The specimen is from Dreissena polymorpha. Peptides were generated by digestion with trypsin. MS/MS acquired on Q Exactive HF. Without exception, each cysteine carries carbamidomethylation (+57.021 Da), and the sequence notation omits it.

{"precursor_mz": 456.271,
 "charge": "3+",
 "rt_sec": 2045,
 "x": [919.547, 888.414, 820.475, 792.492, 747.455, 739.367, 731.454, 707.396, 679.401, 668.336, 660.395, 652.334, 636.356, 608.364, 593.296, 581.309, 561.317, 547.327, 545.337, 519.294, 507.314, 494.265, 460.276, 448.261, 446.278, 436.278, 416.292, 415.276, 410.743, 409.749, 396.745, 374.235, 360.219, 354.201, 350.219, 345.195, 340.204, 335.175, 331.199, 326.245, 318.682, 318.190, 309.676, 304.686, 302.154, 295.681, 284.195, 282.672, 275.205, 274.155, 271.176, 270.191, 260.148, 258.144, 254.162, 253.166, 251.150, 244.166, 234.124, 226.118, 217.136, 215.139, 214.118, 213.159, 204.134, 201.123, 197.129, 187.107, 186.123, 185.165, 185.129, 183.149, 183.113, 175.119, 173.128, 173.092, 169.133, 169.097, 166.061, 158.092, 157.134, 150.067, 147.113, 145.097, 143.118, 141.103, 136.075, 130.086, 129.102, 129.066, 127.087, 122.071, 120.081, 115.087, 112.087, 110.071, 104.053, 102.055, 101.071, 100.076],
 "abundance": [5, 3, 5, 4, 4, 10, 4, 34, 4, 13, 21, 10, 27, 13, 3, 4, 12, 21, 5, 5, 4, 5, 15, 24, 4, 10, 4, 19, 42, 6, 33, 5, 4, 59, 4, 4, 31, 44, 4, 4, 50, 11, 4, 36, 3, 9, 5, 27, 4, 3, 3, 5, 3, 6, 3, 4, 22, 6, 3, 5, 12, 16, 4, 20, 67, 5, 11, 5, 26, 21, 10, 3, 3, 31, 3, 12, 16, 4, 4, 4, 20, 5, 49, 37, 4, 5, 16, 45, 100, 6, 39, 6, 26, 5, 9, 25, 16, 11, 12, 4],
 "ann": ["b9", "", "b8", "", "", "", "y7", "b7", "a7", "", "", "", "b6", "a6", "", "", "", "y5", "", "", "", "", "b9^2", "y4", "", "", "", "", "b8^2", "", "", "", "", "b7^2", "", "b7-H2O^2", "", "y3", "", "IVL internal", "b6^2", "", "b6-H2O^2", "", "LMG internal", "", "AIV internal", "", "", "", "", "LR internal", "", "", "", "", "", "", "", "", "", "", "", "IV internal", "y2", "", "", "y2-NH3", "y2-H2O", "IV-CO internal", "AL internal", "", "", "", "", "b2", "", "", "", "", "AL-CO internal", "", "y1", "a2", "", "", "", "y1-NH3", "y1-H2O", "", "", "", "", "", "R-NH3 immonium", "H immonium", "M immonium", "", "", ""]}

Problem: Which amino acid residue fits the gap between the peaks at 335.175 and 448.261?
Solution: The residue mass of leucine or isoleucine (L/I) is 113.084, which matches the gap of 113.086.

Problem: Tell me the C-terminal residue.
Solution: Lysine, K.

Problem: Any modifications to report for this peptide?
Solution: No, there is none to report.

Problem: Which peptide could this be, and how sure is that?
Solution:
#1 TALRGHAIVLMGK (99%)

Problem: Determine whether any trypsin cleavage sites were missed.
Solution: The number of missed sites is 1: after R4.

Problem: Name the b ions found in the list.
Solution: b2, b6, b7, b8 and b9.

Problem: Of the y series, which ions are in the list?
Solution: y1, y2, y3, y4, y5 and y7.